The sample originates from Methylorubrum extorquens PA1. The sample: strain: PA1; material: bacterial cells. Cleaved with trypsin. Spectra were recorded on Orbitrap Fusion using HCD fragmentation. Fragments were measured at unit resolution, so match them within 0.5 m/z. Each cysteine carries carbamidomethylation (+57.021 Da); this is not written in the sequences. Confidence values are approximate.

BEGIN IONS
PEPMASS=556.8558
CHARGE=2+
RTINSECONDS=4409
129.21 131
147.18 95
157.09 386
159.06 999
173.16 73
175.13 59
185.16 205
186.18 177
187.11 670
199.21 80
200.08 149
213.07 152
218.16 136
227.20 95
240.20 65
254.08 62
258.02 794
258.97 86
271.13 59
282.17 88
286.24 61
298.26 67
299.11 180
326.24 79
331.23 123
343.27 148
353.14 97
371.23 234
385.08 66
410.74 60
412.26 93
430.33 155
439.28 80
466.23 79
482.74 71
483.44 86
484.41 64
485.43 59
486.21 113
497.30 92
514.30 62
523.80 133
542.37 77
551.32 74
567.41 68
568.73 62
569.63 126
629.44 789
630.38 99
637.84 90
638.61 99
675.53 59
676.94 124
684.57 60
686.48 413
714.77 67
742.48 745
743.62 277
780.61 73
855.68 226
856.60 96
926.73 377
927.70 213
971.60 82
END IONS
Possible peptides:
1) SVALLAQVLAK 99%
Modifications: none
Calculated monoisotopic mass: 1111.6965 Da
Bonds covered: 8 of 10
Residues the ladder does not order: S1-V2, A6-Q7
Marked peaks: 147.18 is y1 +K, 218.16 is y2 +A, 331.23 is y3 +L, 430.33 is y4 +V, 629.44 is y6 +AQ, 742.48 is y7 +L, 855.68 is y8 +L, 926.73 is y9 +A, 187.11 is b2 +SV, 258.02 is b3 +A, 371.23 is b4 +L, 129.21 is y1-H2O, 200.08 is y2-H2O, 412.26 is y4-H2O, 240.20 is b3-H2O, 353.14 is b4-H2O, 466.23 is b5-H2O, 159.06 is a2, 343.27 is a4, 630.38 is y6+i, 743.62 is y7+i, 856.60 is y8+i, 927.70 is y9+i